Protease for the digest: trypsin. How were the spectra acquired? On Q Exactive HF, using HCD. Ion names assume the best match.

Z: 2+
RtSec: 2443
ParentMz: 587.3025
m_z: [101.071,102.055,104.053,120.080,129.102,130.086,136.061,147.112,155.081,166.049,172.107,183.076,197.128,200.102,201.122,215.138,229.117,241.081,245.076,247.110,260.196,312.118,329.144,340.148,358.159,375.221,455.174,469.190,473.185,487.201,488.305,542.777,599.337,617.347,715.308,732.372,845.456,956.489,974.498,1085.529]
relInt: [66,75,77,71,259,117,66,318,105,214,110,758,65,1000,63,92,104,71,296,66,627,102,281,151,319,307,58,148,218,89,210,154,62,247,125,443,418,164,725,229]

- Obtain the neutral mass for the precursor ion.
  With 1.00728 as the proton mass, (m/z − 1.00728) × 2 = 1172.590 Da.

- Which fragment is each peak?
  * 147.112 = y1
* 260.196 = y2
* 375.221 = y3
* 488.305 = y4
* 617.347 = y5
* 732.372 = y6
* 845.456 = y7
* 974.498 = y8
* 200.102 = b2
* 329.144 = b3
* 129.102 = y1-H2O
* 130.086 = y1-NH3
* 599.337 = y5-H2O
* 956.489 = y8-H2O
* 1085.529 = y9-NH3
* 542.777 = y9-H2O++
* 183.076 = b2-NH3
* 312.118 = b3-NH3
* 172.107 = a2
* 201.122 = int LD-CO
* 229.117 = int LD
* 245.076 = int DE
* 340.148 = int ELD-H2O
* 358.159 = int ELD
* 473.185 = int DELD
* 487.201 = int ELDE
* 101.071 = imm. Q
* 102.055 = imm. E

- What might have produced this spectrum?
  * AQELDELDLK | firm, 99%

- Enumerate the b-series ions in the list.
  b2 and b3.